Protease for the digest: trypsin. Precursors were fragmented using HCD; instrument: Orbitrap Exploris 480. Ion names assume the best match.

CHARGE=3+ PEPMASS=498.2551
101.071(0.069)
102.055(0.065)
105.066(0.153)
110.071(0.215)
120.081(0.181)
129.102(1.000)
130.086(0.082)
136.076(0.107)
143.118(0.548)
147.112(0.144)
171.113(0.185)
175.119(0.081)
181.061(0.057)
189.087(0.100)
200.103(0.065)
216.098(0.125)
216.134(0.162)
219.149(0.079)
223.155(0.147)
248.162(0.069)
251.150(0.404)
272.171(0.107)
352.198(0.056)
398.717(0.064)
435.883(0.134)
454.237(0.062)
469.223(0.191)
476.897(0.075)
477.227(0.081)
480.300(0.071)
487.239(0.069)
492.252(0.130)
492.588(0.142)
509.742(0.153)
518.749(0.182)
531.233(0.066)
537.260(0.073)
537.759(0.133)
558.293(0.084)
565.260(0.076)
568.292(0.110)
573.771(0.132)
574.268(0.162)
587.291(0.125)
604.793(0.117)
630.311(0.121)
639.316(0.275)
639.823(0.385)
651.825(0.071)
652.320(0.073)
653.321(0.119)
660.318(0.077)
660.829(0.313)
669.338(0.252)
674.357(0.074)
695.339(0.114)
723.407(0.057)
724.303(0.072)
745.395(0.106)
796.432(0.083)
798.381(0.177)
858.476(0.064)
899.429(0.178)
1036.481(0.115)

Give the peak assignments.
175.119: y1+; 469.223: y3+; 568.292: y4+; 669.338: y5+; 798.381: y6+; 899.429: y7+; 1036.481: y8+; 518.749: y8++; 639.316: y10++; 216.134: b2+; 509.742: y8-H2O++; 573.771: y9-H2O++; 574.268: y9-NH3++; 630.311: y10-H2O++; 454.237: b8-H2O++; 492.252: prec-H2O+++; 101.071: Imm-Q; 102.055: Imm-E; 110.071: Imm-H; 136.076: Imm-Y; 492.588: prec-H2O+++ isotope; 639.823: y10++ isotope

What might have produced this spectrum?
SKIQHTETVMYR [99%]

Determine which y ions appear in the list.
y1, y3, y4, y5, y6, y7, y8 and y10.

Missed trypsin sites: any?
Missed after K2; count 1.

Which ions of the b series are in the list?
b2.

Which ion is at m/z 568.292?
At m/z 568.292: y4+, corresponding to the last 4 residues (VMYR), charge 1+.